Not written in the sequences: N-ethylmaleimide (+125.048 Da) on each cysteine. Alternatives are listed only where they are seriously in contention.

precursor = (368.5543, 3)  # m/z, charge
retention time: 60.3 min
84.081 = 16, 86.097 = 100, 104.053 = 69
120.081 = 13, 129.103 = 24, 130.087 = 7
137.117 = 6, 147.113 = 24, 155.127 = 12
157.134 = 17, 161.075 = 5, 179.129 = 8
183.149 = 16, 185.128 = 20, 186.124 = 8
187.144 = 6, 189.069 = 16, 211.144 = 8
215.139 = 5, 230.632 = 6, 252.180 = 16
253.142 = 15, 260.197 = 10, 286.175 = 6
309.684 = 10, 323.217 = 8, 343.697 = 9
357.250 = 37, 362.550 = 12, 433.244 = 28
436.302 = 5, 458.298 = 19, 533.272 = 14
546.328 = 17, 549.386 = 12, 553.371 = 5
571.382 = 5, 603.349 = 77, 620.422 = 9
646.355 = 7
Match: GKEFALTPIK
Posterior probability: 99%
Monoisotopic mass: 1102.6386 Da | Precursor mass error: +2.2 ppm | Bond coverage: 6 of 9 | Protein match: Regulator of chromosome condensation (Rcc1, P25171) | Position in protein: 280-289 | Residues the ladder does not order: G1-K2, E3-A5
What each peak is: 84.081 = immonium K-NH3 | 86.097 = immonium L/I | 120.081 = immonium F | 129.103 = y1-H2O | 130.087 = y1-NH3 | 147.113 = y1 | 179.129 = y3^2 | 186.124 = b2 | 260.197 = y2 | 286.175 = int(ALT) | 357.250 = y3 | 362.550 = prec-H2O^3 | 433.244 = int(FALT) | 458.298 = y4 | 533.272 = b5 | 553.371 = y5-H2O | 571.382 = y5 | 646.355 = b6

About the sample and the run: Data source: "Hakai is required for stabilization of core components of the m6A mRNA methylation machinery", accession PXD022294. Origin (species): Drosophila melanogaster. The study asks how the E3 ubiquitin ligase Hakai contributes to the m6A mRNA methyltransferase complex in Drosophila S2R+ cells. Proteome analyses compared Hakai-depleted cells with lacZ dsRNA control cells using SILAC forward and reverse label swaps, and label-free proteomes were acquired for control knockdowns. Conditions of this sample: strain: S2R+; material: cells; silac mix: Hakai knockdown (heavy) vs lacZ control knockdown (light), forward. Protein cleavage by trypsin. Instrument = Q Exactive Plus; fragmentation = HCD.